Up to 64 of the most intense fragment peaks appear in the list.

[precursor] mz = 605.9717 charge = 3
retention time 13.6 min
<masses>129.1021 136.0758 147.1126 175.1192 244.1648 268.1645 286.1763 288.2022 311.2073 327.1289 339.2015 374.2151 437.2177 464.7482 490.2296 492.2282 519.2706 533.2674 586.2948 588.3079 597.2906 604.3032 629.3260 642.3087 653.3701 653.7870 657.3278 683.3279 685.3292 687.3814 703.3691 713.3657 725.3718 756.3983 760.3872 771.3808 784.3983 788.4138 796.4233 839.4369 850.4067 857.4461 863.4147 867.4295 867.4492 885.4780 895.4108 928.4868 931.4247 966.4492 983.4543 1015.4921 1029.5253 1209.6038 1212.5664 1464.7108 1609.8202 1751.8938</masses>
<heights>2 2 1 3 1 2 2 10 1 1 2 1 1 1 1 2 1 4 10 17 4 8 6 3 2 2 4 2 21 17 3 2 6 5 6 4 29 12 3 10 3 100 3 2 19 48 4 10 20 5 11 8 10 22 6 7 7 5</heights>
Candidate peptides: {"AAAERGEVM[+15.9949]PTVGQDLR": "99%"}
Molecular formula: C74H126N24O27S | Backbone bonds with an ion: 8 of 16 | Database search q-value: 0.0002 | Protein match: aspartate--tRNA ligase (CHLRE_06g279150v5, A8J1X8) | Location: 208-224 | Species: Chlamydomonas reinhardtii | Measured neutral mass: 1814.893 Da
Identified fragments: 175.1192: y1+, 288.2022: y2+, 588.3079: y5+, 687.3814: y6+, 788.4138: y7+, 885.4780: y8+, 685.3292: b7+, 784.3983: b8+, 931.4247: b9+, 1015.4921: y9-NH3+, 1609.8202: y15-CH4SO+, 867.4295: b9-CH4SO+, 1464.7108: b15-CH4SO+, 657.3278: a7+, 756.3983: a8+

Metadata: Source species: Chlamydomonas reinhardtii. Sample details: material: cells, membrane-enriched pellet; treatment: UV-B; time: 16 h; medium: High Salt Medium. The digestion used trypsin. Acquisition was done on Q Exactive HF.